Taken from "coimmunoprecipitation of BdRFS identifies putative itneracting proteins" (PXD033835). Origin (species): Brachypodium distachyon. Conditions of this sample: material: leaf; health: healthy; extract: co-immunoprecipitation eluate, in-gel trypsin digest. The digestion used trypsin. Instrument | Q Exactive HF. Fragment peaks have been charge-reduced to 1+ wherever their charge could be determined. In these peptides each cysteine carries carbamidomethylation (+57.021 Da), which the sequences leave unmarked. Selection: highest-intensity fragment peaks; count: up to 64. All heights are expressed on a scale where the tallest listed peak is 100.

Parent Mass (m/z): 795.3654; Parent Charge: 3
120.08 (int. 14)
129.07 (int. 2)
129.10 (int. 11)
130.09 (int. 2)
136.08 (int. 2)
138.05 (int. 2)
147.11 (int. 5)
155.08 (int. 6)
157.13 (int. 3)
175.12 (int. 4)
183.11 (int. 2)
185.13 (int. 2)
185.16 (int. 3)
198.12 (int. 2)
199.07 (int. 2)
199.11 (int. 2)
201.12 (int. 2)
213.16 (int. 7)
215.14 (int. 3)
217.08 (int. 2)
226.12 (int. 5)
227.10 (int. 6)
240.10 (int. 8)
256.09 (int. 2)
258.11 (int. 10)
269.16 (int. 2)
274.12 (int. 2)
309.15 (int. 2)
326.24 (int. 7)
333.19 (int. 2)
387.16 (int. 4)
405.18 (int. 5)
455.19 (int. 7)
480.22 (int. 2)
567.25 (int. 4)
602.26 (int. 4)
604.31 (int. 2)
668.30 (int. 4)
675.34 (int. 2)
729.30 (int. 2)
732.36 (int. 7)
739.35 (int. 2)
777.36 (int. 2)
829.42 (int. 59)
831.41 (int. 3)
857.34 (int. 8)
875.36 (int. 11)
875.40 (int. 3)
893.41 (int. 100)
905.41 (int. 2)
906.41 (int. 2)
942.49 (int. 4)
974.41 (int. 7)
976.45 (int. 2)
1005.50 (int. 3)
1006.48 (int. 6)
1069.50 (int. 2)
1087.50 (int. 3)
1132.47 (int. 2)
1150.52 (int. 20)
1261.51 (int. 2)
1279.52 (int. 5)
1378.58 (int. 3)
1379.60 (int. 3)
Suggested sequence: EQFPGANDFGSEVIPGATSTGM(ox)R [strong]
Chemical formula: C101H154N28O37S; Error: -0.3 ppm; Organism: Brachypodium distachyon; Precursor neutral mass: 2383.074 Da; Order not fixed by the main ion series: E1-Q2, P4-E12, P15-G16, T20-M22
Fragment annotation:
mz,ion
120.08,imm F
129.07,internal GA
155.08,internal PG
175.12,y1
185.16,internal VI-CO
199.07,internal SE-H2O
213.16,internal VI
217.08,internal SE
226.12,internal PGA
240.10,b2-H2O
258.11,b2
387.16,b3-H2O
405.18,b3
455.19,internal PGAND
480.22,y4
567.25,y5
602.26,internal PGANDF
604.31,y6-CH4SO
668.30,y6
675.34,y7-CH4SO
732.36,y8-CH4SO
739.35,y7
829.42,y9-CH4SO
875.40,y9-H2O
893.41,y9
942.49,y10-CH4SO
1132.47,b11-H2O
1261.51,b12-H2O
1279.52,b12
1378.58,b13